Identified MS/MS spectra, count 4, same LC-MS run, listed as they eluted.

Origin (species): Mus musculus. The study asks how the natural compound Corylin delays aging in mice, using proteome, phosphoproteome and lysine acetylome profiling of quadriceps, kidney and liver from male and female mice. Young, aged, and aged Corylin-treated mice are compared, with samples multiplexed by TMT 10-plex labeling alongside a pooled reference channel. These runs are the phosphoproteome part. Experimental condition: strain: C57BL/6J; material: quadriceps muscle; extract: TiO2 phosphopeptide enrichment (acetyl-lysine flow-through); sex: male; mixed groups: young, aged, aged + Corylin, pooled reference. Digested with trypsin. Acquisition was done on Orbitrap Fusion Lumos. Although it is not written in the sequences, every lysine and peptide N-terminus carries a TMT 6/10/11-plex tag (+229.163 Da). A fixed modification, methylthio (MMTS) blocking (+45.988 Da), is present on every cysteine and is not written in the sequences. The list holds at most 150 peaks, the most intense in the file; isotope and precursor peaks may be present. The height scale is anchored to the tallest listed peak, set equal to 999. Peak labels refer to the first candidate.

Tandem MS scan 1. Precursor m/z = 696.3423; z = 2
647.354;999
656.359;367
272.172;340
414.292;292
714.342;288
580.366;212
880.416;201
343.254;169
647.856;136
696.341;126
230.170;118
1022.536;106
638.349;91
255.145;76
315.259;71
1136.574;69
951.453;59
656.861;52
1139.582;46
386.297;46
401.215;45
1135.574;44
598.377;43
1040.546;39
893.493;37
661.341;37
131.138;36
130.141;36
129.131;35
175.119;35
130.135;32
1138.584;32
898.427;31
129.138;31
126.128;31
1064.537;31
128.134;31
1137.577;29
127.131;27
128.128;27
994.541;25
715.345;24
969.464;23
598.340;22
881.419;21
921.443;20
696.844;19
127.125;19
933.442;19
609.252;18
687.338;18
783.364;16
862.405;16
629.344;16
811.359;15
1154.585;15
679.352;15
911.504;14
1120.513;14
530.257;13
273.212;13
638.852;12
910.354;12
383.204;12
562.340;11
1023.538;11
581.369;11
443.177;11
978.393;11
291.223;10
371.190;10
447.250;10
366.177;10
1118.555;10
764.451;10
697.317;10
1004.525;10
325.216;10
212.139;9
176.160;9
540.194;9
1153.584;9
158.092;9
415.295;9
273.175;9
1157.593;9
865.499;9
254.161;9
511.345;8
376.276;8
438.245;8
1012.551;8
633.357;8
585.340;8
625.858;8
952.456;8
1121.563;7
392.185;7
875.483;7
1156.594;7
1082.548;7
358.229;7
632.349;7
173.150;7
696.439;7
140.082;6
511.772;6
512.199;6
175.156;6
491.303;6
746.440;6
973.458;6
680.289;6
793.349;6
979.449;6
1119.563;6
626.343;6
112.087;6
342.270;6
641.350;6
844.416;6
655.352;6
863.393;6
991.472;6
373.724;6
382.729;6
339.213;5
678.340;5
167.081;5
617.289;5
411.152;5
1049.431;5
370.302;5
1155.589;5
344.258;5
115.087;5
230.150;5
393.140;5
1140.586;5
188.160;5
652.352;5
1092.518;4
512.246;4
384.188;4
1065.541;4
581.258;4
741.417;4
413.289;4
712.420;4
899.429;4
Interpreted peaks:
- 175.119: y1
- 272.172: y2
- 401.215: y3
- 530.257: y4
- 617.289: y5
- 714.342: y6
- 978.393: y8
- 1049.431: y9
- 343.254: b1
- 414.292: b2
- 511.345: b3
- 678.340: b4
- 991.472: b7
- 1120.513: b8
- 158.092: y1-NH3
- 254.161: y2-H2O
- 255.145: y2-NH3
- 383.204: y3-H2O
- 384.188: y3-NH3
- 512.246: y4-H2O
- 783.364: y7-H3PO4
- 392.185: y7-H3PO4++
- 880.416: y8-H3PO4
- 951.453: y9-H3PO4
- 580.366: b4-H3PO4
- 764.451: b6-H3PO4
- 844.416: b6-H2O
- 893.493: b7-H3PO4
- 973.458: b7-H2O
- 1022.536: b8-H3PO4
- 315.259: a1
- 386.297: a2
- 1092.518: a8
- 647.354: precursor-H3PO4++
- 687.338: precursor-H2O++
- 696.341: precursor++
- 443.177: internal PSEE
- 112.087: imm R-NH3
- 230.170: whole tag
- 126.128: reporter
- 127.125: reporter
- 127.131: reporter
- 128.128: reporter
- 128.134: reporter
- 129.131: reporter
- 129.138: reporter
- 130.135: reporter
- 130.141: reporter
- 131.138: reporter
- 273.175: y2 isotope
- 344.258: b1 isotope
- 415.295: b2 isotope
- 581.369: b4-H3PO4 isotope
- 647.856: precursor-H3PO4++ isotope
- 696.844: precursor++ isotope
- 715.345: y6 isotope
- 881.419: y8-H3PO4 isotope
- 952.456: y9-H3PO4 isotope
- 1023.538: b8-H3PO4 isotope
Likeliest peptide: LAPS(ph)PSEEPR (0.90); LAPSPS(ph)EEPR (0.05)
The site of the modification is ambiguous.
Molecular formula: C54[13C]4H96N14[15N]O22P; Taxon: Mus musculus

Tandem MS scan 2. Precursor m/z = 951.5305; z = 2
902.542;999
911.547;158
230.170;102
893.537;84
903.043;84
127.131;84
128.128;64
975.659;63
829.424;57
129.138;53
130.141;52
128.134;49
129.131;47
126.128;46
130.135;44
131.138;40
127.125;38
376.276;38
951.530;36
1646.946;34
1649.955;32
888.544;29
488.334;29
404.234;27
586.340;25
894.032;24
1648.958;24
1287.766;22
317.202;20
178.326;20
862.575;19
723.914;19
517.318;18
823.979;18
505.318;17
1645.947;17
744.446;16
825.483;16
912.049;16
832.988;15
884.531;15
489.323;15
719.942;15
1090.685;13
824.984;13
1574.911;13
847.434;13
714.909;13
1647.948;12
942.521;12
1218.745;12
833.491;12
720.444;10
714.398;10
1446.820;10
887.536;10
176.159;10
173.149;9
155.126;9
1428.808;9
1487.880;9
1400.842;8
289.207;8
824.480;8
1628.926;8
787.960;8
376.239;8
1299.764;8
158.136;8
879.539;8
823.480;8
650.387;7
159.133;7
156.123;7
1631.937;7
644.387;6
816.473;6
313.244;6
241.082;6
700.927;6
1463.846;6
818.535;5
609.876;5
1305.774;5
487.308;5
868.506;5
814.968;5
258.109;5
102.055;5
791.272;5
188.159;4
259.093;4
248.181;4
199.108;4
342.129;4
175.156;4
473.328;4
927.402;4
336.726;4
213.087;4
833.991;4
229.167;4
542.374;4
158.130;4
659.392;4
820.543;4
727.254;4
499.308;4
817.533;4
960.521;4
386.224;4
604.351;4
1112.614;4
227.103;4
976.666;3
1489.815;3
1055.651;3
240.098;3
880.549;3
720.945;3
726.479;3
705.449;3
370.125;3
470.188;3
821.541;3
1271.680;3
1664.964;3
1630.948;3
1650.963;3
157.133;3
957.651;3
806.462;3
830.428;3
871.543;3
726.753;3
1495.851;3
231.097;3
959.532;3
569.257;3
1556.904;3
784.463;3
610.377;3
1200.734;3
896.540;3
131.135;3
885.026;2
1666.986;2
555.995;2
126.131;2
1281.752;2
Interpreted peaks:
- 376.276: y1
- 505.318: y2
- 862.575: y3
- 975.659: y4
- 1090.685: y5
- 1218.745: y6
- 609.876: y6++
- 317.202: b1
- 404.234: b2
- 517.318: b3
- 927.402: b6
- 487.308: y2-H2O
- 957.651: y4-H2O
- 1200.734: y6-H2O
- 1287.766: y7-H3PO4
- 644.387: y7-H3PO4++
- 1400.842: y8-H3PO4
- 700.927: y8-H3PO4++
- 1487.880: y9-H3PO4
- 744.446: y9-H3PO4++
- 386.224: b2-H2O
- 499.308: b3-H2O
- 586.340: b4-H3PO4
- 714.398: b5-H3PO4
- 829.424: b6-H3PO4
- 1299.764: b8-H3PO4
- 650.387: b8-H3PO4++
- 1428.808: b9-H3PO4
- 714.909: b9-H3PO4++
- 289.207: a1
- 376.239: a2
- 489.323: a3
- 902.542: precursor-H3PO4++
- 942.521: precursor-H2O++
- 951.530: precursor++
- 102.055: imm E
- 230.170: whole tag
- 126.128: reporter
- 126.131: reporter
- 127.125: reporter
- 127.131: reporter
- 128.128: reporter
- 128.134: reporter
- 129.131: reporter
- 129.138: reporter
- 130.135: reporter
- 130.141: reporter
- 131.135: reporter
- 131.138: reporter
- 610.377: y6++ isotope
- 830.428: b6-H3PO4 isotope
- 903.043: precursor-H3PO4++ isotope
- 976.666: y4 isotope
Likeliest peptide: SSIS(ph)QDLKEK (0.99)
Molecular formula: C71[13C]12H144N16[15N]3O28P; Taxon: Mus musculus

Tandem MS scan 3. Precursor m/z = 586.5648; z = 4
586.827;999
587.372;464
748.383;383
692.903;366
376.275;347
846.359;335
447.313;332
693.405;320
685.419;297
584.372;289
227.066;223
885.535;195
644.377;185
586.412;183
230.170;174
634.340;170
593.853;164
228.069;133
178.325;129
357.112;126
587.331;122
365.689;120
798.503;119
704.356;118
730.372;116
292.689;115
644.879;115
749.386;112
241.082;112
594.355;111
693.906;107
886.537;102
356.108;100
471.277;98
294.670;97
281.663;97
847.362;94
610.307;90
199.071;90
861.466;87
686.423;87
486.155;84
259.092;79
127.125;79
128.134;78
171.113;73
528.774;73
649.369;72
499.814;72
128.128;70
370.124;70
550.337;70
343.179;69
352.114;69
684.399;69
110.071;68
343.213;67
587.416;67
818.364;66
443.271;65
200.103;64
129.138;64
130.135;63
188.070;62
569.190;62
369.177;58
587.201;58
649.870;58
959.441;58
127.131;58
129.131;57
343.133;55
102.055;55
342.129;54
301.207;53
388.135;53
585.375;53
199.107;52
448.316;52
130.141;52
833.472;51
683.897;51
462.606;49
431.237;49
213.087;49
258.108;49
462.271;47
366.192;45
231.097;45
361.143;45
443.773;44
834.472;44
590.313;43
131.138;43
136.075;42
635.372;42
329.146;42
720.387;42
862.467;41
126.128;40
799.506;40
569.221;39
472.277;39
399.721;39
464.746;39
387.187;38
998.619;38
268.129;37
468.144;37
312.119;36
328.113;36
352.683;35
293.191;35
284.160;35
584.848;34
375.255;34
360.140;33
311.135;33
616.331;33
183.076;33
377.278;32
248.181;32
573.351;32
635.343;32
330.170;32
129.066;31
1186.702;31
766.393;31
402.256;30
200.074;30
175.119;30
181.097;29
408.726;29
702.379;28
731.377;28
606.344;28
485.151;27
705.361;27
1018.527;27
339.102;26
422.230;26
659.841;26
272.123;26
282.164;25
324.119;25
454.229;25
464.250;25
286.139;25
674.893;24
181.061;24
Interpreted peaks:
- 376.275: y1
- 447.313: y2
- 584.372: y3
- 292.689: y3++
- 685.419: y4
- 343.213: y4++
- 798.503: y5
- 885.535: y6
- 443.271: y6++
- 998.619: y7
- 499.814: y7++
- 550.337: y8++
- 1186.702: y9
- 593.853: y9++
- 644.377: y10++
- 692.903: y11++
- 462.271: y11+++
- 301.207: b1
- 402.256: b2
- 846.359: b5
- 959.441: b6
- 584.848: y9-H2O++
- 635.372: y10-H2O++
- 683.897: y11-H2O++
- 471.277: b3-H3PO4
- 634.340: b4-H3PO4
- 748.383: b5-H3PO4
- 861.466: b6-H3PO4
- 818.364: a5
- 171.113: internal PT-CO
- 181.097: internal PT-H2O
- 199.107: internal PT
- 268.129: internal PTS-H2O
- 286.139: internal PTS
- 387.187: internal PTST
- 110.071: imm H
- 136.075: imm Y
- 230.170: whole tag
- 126.128: reporter
- 127.125: reporter
- 127.131: reporter
- 128.128: reporter
- 128.134: reporter
- 129.131: reporter
- 129.138: reporter
- 130.135: reporter
- 130.141: reporter
- 131.138: reporter
- 293.191: y3++ isotope
- 377.278: y1 isotope
- 443.773: y6++ isotope
- 448.316: y2 isotope
- 462.606: y11+++ isotope
- 472.277: b3-H3PO4 isotope
- 585.375: y3 isotope
- 594.355: y9++ isotope
- 635.343: b4-H3PO4 isotope
- 644.879: y10++ isotope
- 684.399: y11-H2O++ isotope
- 686.423: y4 isotope
- 693.405: y11++ isotope
- 693.906: y11++ 2nd isotope
- 749.386: b5-H3PO4 isotope
- 799.506: y5 isotope
- 847.362: b5 isotope
- 862.467: b6-H3PO4 isotope
- 886.537: y6 isotope
Likeliest peptide: ATS(ph)YNLPTSTLSLTHAK (0.98)
Molecular formula: C95[13C]8H170N23[15N]2O34P; Taxon: Mus musculus

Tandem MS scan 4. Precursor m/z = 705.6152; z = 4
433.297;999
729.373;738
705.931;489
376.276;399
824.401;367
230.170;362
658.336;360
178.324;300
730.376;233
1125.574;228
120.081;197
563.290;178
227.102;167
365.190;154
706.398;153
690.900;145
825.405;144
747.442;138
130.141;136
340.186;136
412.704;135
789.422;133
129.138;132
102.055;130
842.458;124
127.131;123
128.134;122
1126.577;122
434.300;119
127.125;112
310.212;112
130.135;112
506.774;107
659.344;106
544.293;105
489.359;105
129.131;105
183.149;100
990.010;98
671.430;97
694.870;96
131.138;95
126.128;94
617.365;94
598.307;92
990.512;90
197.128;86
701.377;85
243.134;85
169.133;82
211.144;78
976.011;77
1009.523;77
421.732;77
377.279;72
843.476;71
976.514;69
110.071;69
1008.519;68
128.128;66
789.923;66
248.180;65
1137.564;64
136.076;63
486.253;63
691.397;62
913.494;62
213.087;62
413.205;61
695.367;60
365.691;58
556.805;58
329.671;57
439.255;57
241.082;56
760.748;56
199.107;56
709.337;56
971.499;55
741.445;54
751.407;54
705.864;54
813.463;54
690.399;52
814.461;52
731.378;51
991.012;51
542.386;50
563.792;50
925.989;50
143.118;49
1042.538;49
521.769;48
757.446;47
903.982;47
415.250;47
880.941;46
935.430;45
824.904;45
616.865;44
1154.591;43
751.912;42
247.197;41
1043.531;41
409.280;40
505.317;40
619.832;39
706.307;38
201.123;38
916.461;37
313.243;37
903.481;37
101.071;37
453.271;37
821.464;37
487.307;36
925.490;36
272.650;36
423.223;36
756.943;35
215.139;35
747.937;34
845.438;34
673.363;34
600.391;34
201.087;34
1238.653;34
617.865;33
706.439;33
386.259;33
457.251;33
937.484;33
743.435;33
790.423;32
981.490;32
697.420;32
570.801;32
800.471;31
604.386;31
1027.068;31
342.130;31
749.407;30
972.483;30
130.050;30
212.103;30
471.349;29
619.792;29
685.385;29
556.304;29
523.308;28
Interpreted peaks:
- 376.276: y1
- 433.297: y2
- 415.250: b2
- 544.293: b3
- 658.336: b4
- 729.373: b5
- 842.458: b6
- 971.499: b7
- 1042.538: b8
- 756.943: b10++
- 821.464: b11++
- 880.941: y10-NH3++
- 701.377: a5
- 814.461: a6
- 542.386: internal ALK
- 600.391: internal LKE
- 671.430: internal EALK
- 102.055: imm E
- 136.076: imm Y
- 230.170: whole tag
- 126.128: reporter
- 127.125: reporter
- 127.131: reporter
- 128.128: reporter
- 128.134: reporter
- 129.131: reporter
- 129.138: reporter
- 130.135: reporter
- 130.141: reporter
- 131.138: reporter
- 377.279: y1 isotope
- 434.300: y2 isotope
- 659.344: b4 isotope
- 730.376: b5 isotope
- 731.378: b5 2nd isotope
- 757.446: b10++ isotope
Likeliest peptide: NAENAIEALKEY(ph)EPEM(ox)GK (0.90)
Molecular formula: C111[13C]12H199N25[15N]3O42PS